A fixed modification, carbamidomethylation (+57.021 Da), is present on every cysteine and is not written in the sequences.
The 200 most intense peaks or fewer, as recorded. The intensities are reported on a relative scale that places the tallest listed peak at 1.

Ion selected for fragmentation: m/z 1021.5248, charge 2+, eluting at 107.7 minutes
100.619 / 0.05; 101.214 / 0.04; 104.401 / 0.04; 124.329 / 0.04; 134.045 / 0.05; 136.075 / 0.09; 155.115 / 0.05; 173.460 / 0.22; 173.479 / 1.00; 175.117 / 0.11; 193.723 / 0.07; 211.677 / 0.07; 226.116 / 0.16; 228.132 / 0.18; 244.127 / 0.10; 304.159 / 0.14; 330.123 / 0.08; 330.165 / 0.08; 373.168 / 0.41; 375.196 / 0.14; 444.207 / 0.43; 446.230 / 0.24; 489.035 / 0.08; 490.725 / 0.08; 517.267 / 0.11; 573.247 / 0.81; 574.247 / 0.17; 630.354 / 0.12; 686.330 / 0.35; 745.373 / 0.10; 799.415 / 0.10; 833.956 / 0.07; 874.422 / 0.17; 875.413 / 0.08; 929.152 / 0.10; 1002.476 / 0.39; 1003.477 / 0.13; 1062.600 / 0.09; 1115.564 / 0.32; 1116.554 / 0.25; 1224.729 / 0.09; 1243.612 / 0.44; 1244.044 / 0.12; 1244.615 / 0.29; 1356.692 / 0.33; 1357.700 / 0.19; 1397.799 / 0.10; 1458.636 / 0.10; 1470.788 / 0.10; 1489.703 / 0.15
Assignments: 175.12 -> y1; 226.12 -> b2-H2O; 244.13 -> b2; 304.16 -> y2; 373.17 -> b3; 375.20 -> y3; 444.21 -> b4; 446.23 -> y4; 517.27 -> y5; 573.25 -> b5; 574.25 -> b5 13C; 630.35 -> y6; 686.33 -> b6; 745.37 -> y7; 799.42 -> b7; 874.42 -> y8; 1002.48 -> y9; 1003.48 -> y9 13C; 1115.56 -> y10; 1243.61 -> y11; 1244.62 -> y11 13C; 1356.69 -> y12; 1357.70 -> y12 13C
Sequence: [+43.0058]-SLEAELLQLQEDLAAAER, probability 90%
Mods: carbamylation on the N-terminus
Elemental formula: C86H144N24O33
Error: +1.1 ppm
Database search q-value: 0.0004
Species: Labeo rohita
Neutral mass: 2041.035 Da
Order taken from the database: S1-L2

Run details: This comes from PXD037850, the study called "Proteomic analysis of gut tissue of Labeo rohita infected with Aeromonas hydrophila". Biological source: Labeo rohita. Sample details: material: intestine tissue; treatment: vehicle (PBS injection); time: 48 hours post infection. The sample was digested using trypsin. Spectra were recorded on Orbitrap Fusion using HCD fragmentation.